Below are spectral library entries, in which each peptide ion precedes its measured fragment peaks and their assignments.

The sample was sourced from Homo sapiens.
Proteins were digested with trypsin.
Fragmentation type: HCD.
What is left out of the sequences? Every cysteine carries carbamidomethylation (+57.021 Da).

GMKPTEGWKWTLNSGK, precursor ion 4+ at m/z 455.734
  113.071	387
  129.102	1000 (y(1)-H2O+)
  130.065	282
  130.086	62 (y(1)-NH3+)
  132.080	73
  147.112	98 (y(1)+)
  159.091	267 (immonium W)
  161.074	185 (a(2)+)
  189.069	31 (b(2)+)
  199.107	28 (internal PT)
  202.081	33 (internal NS)
  204.133	198 (y(2)+)
  226.154	33 (internal KP)
  244.106	30 (internal GW)
  291.165	323 (y(3)+)
  298.153	35
  299.206	32
  310.137	28
  387.196	31 (y(4)-H2O+)
  388.182	202 (y(4)-NH3+)
  405.208	451 (y(4)+)
  467.260	66 (y(8)++)
  497.251	75 (b(5)-H2O+)
  515.263	86 (b(5)+)
  518.292	103 (y(5)+)
  538.949	31
  543.253	29
  558.281	31 (internal GWKW)
  588.810	85 (y(10)++)
  602.306	77 (y(6)-NH3+)
  619.339	220 (y(6)+)
  642.809	62 (b(11)-H2O++)
  652.317	30
  699.343	100 (internal PTEGWK)
  752.388	115 (y(13)++)
  788.391	61 (y(7)-NH3+)
  805.416	284 (y(7)+)
  887.407	27 (b(8)+)
  933.517	71 (y(8)+)
  987.476	28
Confidence: 99%

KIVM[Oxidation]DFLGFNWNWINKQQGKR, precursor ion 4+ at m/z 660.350
  120.081	1000 (immonium F)
  129.102	229
  130.065	90
  131.118	65
  136.075	74
  159.092	304 (immonium W)
  159.112	102
  175.119	162 (y(1)+)
  177.102	138
  242.150	105
  273.134	88 (internal NW-CO)
  301.129	96 (internal NW)
  361.699	179
  429.748	79 (y(7)++)
  486.293	92 (y(8)++)
  488.292	112 (b(4)+)
  579.331	210 (y(9)++)
  603.318	268 (b(5)+)
  616.353	85 (y(5)+)
  627.838	78 (y(10)-NH3++)
  636.353	362 (y(10)++)
  656.092	117 (precursor-NH3++++)
  656.342	201 (precursor-NH3++++ isotope)
  729.392	316 (y(11)++)
  750.386	330 (b(6)+)
  777.904	116 (y(12)-NH3++)
  786.414	347 (y(12)++)
  858.492	158 (y(7)+)
  859.949	100 (y(13)++)
  863.468	91 (b(7)+)
  879.946	183 (y(14)-NH3++)
  880.446	217 (y(14)-NH3++ isotope)
  888.459	610 (y(14)++)
  920.490	198 (b(8)+)
  945.001	101 (y(15)++)
  971.583	81 (y(8)+)
  1067.551	92 (b(9)+)
  1078.568	129
  1079.586	86
  1181.609	64 (b(10)+)
Confidence: 99%

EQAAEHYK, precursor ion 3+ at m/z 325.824
  102.056	698 (a(1)+)
  110.072	924 (immonium H)
  115.088	461 (internal AA-CO)
  120.082	288
  129.067	1000
  129.103	995 (y(1)-H2O+)
  130.087	640 (y(1)-NH3+)
  136.077	498 (immonium Y)
  143.082	233 (internal AA)
  147.114	872 (y(1)+)
  155.082	358
  167.083	146
  173.093	175 (internal AE-CO)
  175.120	325
  183.114	135
  195.078	397
  197.130	224
  201.088	139 (internal AE)
  212.104	282
  224.123	145 (y(3)++)
  240.099	452 (b(2)-H2O+)
  249.100	232 (internal EH-H2O)
  266.115	157
  267.110	264 (internal EH)
  272.173	219
  273.137	148 (internal HY-CO)
  279.639	154 (y(4)-H2O++)
  294.110	162
  301.131	253 (internal HY)
  310.178	559 (y(2)+)
  314.145	151
  324.163	664 (y(5)++)
  338.148	250 (internal AEH)
  359.682	354 (y(6)++)
  415.198	647 (y(7)-NH3++)
  447.238	492 (y(3)+)
  520.217	159
  558.271	269 (y(4)-H2O+)
  576.281	421 (y(4)+)
  647.319	482 (y(5)+)
Confidence: 99%

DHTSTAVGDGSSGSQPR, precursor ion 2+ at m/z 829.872
  129.102	54
  175.119	279 (y(1)+)
  193.794	294
  204.134	62
  225.098	114 (a(2)+)
  236.067	49
  253.093	1000 (b(2)+)
  272.172	49 (y(2)+)
  336.131	141 (b(3)-H2O+)
  354.141	302 (b(3)+)
  416.261	255
  423.162	96 (b(4)-H2O+)
  441.173	52 (b(4)+)
  497.272	56
  506.198	66
  524.212	115 (b(5)-H2O+)
  592.289	242
  595.247	225 (b(6)-H2O+)
  613.257	166 (b(6)+)
  629.376	55
  694.315	53 (b(7)-H2O+)
  697.399	158
  712.327	232 (b(7)+)
  722.349	112
  772.358	64 (y(16)++)
  775.369	237 (y(8)+)
  803.355	68
  811.860	63
  812.360	141
  812.431	130
  820.868	411 (precursor-H2O++)
  890.400	57 (y(9)+)
  947.418	838 (y(10)+)
  1046.488	400 (y(11)+)
  1080.531	134
  1117.524	328 (y(12)+)
  1218.571	174 (y(13)+)
  1305.606	486 (y(14)+)
  1388.643	50 (y(15)-H2O+)
  1406.654	416 (y(15)+)
Confidence: 99%